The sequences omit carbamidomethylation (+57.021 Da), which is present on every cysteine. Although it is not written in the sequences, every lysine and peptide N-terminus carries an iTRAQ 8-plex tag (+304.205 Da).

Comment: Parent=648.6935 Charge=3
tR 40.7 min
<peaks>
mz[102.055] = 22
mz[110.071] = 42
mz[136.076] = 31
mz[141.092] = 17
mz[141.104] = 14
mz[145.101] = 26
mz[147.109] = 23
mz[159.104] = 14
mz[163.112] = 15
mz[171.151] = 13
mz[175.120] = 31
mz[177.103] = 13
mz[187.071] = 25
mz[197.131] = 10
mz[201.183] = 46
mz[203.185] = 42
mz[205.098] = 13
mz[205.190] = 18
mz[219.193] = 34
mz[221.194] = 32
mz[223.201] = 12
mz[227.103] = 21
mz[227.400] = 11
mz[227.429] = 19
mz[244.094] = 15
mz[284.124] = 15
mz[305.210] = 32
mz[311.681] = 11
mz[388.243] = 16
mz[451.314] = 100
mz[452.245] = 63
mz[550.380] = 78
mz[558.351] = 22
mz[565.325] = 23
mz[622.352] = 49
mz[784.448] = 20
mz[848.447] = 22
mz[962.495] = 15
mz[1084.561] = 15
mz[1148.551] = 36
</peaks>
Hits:
* M(+15.99)LGPEGGEGFVVK 99%
PTMs: oxidation on M1
Precursor mass error: -3.1 ppm
Explained intensity: 46%
Bond coverage: 8 of 12
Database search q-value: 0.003
Species: Capra hircus
Neutral mass: 1943.059 Da
Peak assignments:
  451.314 y1
  550.380 y2
  452.245 b1
  622.352 b3
  1148.551 b9
  305.210 tag ion
  565.325 b2
  848.447 b5
  558.351 b3-64
  102.055 E immonium
  784.448 b5-64
  962.495 b7
  284.124 GPE internal

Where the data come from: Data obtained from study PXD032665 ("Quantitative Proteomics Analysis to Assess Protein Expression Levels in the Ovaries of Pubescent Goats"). The sample was prepared from Capra hircus. The sample: strain: Anhui white goat; material: ovary; itraq mix: prepubertal and pubertal ovaries. Protease: trypsin. For these measurements the instrument was Q Exactive HF.